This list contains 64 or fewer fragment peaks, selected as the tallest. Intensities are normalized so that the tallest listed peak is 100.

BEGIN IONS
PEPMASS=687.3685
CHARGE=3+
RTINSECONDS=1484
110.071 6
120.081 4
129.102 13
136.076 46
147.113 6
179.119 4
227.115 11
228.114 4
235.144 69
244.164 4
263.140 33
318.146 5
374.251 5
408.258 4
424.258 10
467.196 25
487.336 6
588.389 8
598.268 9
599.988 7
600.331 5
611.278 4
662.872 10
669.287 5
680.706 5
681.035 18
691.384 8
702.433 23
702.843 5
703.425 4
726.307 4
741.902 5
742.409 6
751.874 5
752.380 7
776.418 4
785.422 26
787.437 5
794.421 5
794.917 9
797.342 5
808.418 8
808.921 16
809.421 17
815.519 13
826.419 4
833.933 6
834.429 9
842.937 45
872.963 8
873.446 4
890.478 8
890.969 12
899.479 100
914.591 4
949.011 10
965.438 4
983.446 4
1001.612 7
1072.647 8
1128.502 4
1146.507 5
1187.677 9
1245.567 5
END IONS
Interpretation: YVIDSTGHDASVINTLARK [99%]
PTMs: none | Formula: C89H146N26O30 | Mass error: +6.7 ppm | Matched intensity: 70% | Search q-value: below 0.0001 | Protein: Thiamine thiazole synthase (thi4, Q6LXJ8) | Species: Methanococcus maripaludis | Neutral mass: 2059.084 Da
Fragment assignments: {"H immonium": 110.07, "y1-H2O": 129.10, "Y immonium": 136.08, "y1": 147.11, "y3-NH3^2": 179.12, "a2": 235.14, "b2": 263.14, "y3": 374.25, "y7^2": 408.26, "y4": 487.34, "y5": 588.39, "y17^3": 599.99, "y12^2": 662.87, "y13^2": 691.38, "y6": 702.43, "y14^2": 741.90, "y14^2 13C": 742.41, "y15-H2O^2": 776.42, "y15^2": 785.42, "y7": 815.52, "y16-H2O^2": 833.93, "y16-NH3^2": 834.43, "y16^2": 842.94, "y17-H2O^2": 890.48, "y17-NH3^2": 890.97, "y17^2": 899.48, "y18^2": 949.01, "y9": 1001.61, "y10": 1072.65, "b11-H2O": 1128.50, "b11": 1146.51, "y11": 1187.68, "b12": 1245.57}

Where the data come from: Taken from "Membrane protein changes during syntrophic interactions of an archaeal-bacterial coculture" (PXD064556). The study's record names Nitratidesulfovibrio vulgaris str. Hildenborough and Methanococcus maripaludis S2. Experimental condition: treatment: monoculture; material: whole cells; medium: CCMA medium, anaerobic, 37 °C; time: stationary phase. The digesting enzyme was trypsin. The instrument was Orbitrap Exploris 480, and the fragmentation method was HCD.